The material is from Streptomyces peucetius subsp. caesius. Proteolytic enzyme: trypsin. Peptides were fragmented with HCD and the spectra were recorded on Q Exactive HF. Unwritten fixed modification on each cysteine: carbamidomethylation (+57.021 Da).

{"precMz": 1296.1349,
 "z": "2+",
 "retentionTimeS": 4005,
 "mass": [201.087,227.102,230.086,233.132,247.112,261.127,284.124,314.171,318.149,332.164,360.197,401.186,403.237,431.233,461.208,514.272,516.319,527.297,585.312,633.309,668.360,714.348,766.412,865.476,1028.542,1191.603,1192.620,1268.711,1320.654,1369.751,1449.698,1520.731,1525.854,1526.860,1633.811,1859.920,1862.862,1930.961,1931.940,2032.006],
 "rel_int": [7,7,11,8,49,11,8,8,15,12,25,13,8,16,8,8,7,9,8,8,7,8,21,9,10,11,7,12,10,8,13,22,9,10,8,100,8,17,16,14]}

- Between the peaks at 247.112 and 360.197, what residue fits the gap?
  Spacing 113.085 -> leucine or isoleucine (L/I), residue mass 113.084.

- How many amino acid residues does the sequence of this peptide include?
  The peptide is 22 residues long.

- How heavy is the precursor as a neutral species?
  Neutral mass: 2590.255 Da; formula: (m/z − 1.00728) × 2.

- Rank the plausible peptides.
  VM(+15.99)IAETAPEIAEEYYVSYLLDR, 99%

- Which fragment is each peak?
  - 201.087: AE internal
- 227.102: PE internal
- 233.132: M(+15.99)I-CO internal
- 247.112: b2
- 261.127: M(+15.99)I internal
- 314.171: IAE internal
- 332.164: M(+15.99)IA internal
- 360.197: b3
- 403.237: y3
- 431.233: b4
- 461.208: M(+15.99)IAE internal
- 516.319: y4
- 668.360: b7-CH4SO
- 714.348: b7-H2O
- 766.412: y6
- 865.476: y7
- 1028.542: y8
- 1191.603: y9
- 1320.654: y10
- 1449.698: y11
- 1520.731: y12
- 1633.811: y13
- 1859.920: y15
- 1930.961: y16
- 2032.006: y17